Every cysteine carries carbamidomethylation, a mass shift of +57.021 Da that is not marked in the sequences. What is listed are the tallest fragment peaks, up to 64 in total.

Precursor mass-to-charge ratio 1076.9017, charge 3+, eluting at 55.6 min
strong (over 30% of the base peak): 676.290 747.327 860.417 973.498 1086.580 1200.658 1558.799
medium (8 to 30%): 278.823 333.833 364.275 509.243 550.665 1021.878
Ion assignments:
| m/z | ion |
|---|---|
| 676.29 | y6 |
| 747.33 | y7 +A |
| 860.42 | y8 +L |
| 973.50 | y9 +L |
| 1086.58 | y10 +L |
| 1558.80 | y14 |
| 1200.66 | b11 |
Possible identities: {"IVFLGSEVNQLTANAICAQLLLLAAEDADR": 0.60}

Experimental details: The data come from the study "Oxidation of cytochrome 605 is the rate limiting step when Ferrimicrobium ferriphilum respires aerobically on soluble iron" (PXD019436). Taxon: Ferrimicrobium acidiphilum DSM 19497. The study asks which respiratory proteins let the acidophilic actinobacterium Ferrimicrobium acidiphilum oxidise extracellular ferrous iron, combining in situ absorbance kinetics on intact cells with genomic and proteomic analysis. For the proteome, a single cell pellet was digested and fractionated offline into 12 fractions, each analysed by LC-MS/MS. The proteins were cleaved with trypsin. Acquisition details: instrument Orbitrap Fusion, fragmentation HCD.